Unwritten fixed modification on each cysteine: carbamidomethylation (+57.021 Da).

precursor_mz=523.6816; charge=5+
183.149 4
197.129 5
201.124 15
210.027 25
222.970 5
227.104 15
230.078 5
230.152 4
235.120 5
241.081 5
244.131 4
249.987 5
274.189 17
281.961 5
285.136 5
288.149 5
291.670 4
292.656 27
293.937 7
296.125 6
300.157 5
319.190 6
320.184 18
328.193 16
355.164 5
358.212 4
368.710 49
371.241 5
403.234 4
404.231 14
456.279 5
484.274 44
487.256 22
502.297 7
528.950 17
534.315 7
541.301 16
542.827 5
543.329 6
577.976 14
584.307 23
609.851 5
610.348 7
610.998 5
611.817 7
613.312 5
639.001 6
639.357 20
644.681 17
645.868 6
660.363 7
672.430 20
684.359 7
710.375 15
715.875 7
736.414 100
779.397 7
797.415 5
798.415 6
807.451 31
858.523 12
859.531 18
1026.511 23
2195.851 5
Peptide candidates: {"TKQEPVTVFHQALDNVAPHVEVR": "99%"}
PTMs: none
Formula: C116H184N34O35
Explained intensity: 58%
Bonds covered: 15 of 22
Measured neutral mass: 2613.372 Da
Residues the ladder does not order: T1-K2, H10-Q11, A12-V16, V22-R23
Peak identities:
183.149 4 ?
197.129 5 internal-PV
201.124 15 internal-VT
210.027 25 ?
222.970 5 ?
227.104 15 internal-EP
230.078 5 internal-DN
230.152 4 b2
235.120 5 internal-PH
241.081 5 ?
244.131 4 b4++
249.987 5 ?
274.189 17 y2
281.961 5 ?
285.136 5 internal-FH
288.149 5 ?
291.670 4 ?
292.656 27 b5++
293.937 7 ?
296.125 6 ?
300.157 5 internal-ALD
319.190 6 ?
320.184 18 y5++
328.193 16 ?
355.164 5 internal-QEP
358.212 4 b3
368.710 49 y6++
371.241 5 ?
403.234 4 y3
404.231 14 y7++
456.279 5 ?
484.274 44 ?
487.256 22 b4
502.297 7 y4
528.950 17 y14+++
534.315 7 ?
541.301 16 ?
542.827 5 ?
543.329 6 ?
577.976 14 y15+++
584.307 23 b5
609.851 5 ?
610.348 7 ?
610.998 5 y16+++
611.817 7 ?
613.312 5 ?
639.001 6 ?
639.357 20 y5
644.681 17 y17+++
645.868 6 ?
660.363 7 y12++
672.430 20 ?
684.359 7 ?
710.375 15 ?
715.875 7 y13-NH3++
736.414 100 y6
779.397 7 ?
797.415 5 ?
798.415 6 ?
807.451 31 y7
858.523 12 ?
859.531 18 ?
1026.511 23 ?
2195.851 5 ?

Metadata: The digest was prepared with trypsin. Instrument: Q Exactive.